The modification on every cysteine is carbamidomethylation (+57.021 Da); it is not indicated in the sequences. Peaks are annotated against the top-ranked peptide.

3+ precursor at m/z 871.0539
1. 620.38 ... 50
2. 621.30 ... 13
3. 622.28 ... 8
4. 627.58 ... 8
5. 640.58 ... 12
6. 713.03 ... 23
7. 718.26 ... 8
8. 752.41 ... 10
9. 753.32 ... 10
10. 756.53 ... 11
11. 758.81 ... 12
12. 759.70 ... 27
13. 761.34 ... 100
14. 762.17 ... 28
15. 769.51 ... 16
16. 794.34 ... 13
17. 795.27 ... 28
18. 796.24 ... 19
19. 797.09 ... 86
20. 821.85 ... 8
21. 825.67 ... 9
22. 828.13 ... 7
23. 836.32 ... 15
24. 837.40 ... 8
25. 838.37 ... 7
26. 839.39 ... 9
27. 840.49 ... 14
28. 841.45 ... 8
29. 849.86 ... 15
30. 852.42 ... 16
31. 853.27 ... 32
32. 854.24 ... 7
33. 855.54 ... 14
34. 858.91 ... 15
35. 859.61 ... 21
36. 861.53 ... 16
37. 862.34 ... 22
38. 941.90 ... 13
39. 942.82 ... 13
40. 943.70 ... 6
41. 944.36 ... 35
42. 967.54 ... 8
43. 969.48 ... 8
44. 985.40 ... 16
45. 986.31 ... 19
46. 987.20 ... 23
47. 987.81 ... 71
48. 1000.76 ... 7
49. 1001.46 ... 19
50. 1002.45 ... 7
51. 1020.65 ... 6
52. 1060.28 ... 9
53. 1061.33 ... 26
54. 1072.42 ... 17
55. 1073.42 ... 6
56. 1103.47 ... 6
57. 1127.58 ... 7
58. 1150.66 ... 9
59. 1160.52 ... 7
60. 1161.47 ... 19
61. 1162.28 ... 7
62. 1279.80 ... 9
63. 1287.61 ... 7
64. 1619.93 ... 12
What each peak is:
| m/z | ion |
|---|---|
| 761.34 | y13 2+ |
| 797.09 | y14 2+ |
| 987.81 | y17 2+ |
| 944.36 | y16 2+ |
| 1061.33 | y18 2+ |
| 713.03 | y12 2+ |
| 1161.47 | y20 2+ |
| 986.31 | b17 2+ |
| 1001.46 | b8-H2O |
| 1072.42 | b9-H2O |
| 861.53 | y15-H2O 2+ |
| 769.51 | y6 |
| 840.49 | y7 |
| 640.58 | y5 |
| 752.41 | y6-NH3 or y13-H2O 2+ |
| 1060.28 | b18 2+ |
| 1150.66 | b20-H2O 2+ |
| 969.48 | y8 |
| 841.45 | y7 13C |
| 821.85 | b14 2+ |
| 1127.58 | y10 |
| 1287.61 | y11 |
| 828.13 | y21 3+ |
Candidates:
- ECSNFSFFAPHCSAEAEFQALR[+6.0201] (99%)
Formula: C108[13C]6H161N31O36S2 | Calculated mass: 2610.1363 Da | Explained intensity: 49% | Bonds covered: 15 of 21 | From protein: Pentafunctional AROM polypeptide (ARO1, P08566) | Protein positions: 1032-1053 | Species: Saccharomyces cerevisiae | Neutral mass: 2610.140 Da

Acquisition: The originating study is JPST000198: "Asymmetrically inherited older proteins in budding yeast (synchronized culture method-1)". The material is from Saccharomyces cerevisiae. Sample details: material: daughter cells; treatment: alpha-factor synchronization; time: one cell cycle after G1 release; fraction: fraction 5. Peptides were generated by digestion with trypsin. The experiment used LTQ Orbitrap as its mass spectrometer. Fragment tolerance: 0.5 m/z.